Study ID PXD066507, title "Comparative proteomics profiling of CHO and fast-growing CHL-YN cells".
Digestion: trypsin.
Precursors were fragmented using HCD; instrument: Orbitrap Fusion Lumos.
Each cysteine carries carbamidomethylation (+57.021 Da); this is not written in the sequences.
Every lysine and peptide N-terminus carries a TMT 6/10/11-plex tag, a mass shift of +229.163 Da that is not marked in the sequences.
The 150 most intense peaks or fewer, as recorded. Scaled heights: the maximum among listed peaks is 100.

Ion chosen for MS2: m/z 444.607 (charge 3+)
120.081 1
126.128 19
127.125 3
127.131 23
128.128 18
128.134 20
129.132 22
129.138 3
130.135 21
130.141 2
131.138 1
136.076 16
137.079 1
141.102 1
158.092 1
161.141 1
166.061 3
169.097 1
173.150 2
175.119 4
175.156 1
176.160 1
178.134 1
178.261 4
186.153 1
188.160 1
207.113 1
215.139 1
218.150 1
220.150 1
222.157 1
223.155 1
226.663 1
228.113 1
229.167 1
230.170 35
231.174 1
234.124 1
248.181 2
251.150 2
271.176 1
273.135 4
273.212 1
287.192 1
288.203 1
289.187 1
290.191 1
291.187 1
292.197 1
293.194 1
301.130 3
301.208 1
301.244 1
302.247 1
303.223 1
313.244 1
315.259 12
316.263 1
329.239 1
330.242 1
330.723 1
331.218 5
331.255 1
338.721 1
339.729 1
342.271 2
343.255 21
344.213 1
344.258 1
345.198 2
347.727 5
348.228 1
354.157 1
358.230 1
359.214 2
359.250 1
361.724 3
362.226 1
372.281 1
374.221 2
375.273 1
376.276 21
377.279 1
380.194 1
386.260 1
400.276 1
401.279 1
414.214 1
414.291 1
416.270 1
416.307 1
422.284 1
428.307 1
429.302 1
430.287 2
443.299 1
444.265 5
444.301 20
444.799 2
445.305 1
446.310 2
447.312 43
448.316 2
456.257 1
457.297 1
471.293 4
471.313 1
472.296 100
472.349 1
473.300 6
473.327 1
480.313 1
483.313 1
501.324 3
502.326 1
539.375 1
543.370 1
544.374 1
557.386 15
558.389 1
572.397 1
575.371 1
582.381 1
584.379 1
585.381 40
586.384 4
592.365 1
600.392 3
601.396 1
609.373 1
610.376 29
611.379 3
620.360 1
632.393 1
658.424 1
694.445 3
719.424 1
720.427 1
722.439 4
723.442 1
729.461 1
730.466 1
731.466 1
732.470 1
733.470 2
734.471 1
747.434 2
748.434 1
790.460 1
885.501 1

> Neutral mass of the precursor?
(m/z − 1.00728) × 3 = 1330.799 Da.

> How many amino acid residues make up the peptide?
Residue count: 7.

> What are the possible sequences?
- IEIHYAK (very high)

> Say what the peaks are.
472.296: b2, 447.312: y2, 585.381: b3, 230.170: intact tag, 610.376: y3, 127.131: tag reporter, 129.132: tag reporter, 130.135: tag reporter, 343.255: b1, 376.276: y1, 128.134: tag reporter, 126.128: tag reporter, 128.128: tag reporter, 136.076: Y immonium, 557.386: a3, 315.259: a1, 473.300: b2 isotope, 722.439: b4, 586.384: b3 isotope, 273.135: HY-CO internal, 361.724: b4^2, 694.445: a4, 301.130: HY internal, 611.379: y3 isotope, 129.138: tag reporter, 127.125: tag reporter, 448.316: y2 isotope, 130.141: tag reporter, 747.434: y4, 374.221: y4^2, 430.287: y2-NH3, 251.150: IH internal, 231.174: intact tag isotope, 558.389: a3 isotope, 344.258: b1 isotope, 377.279: y1 isotope, 223.155: IH-CO internal, 316.263: a1 isotope, 359.250: y1-NH3, 592.365: y3-H2O, 380.194: EIH internal, 723.442: b4 isotope, 429.302: y2-H2O, 414.214: IHY internal, 131.138: tag reporter, 362.226: b4^2 isotope, 885.501: b5, 137.079: Y immonium isotope, 748.434: y4 isotope

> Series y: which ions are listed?
y1, y2, y3 and y4.

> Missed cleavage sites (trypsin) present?
No.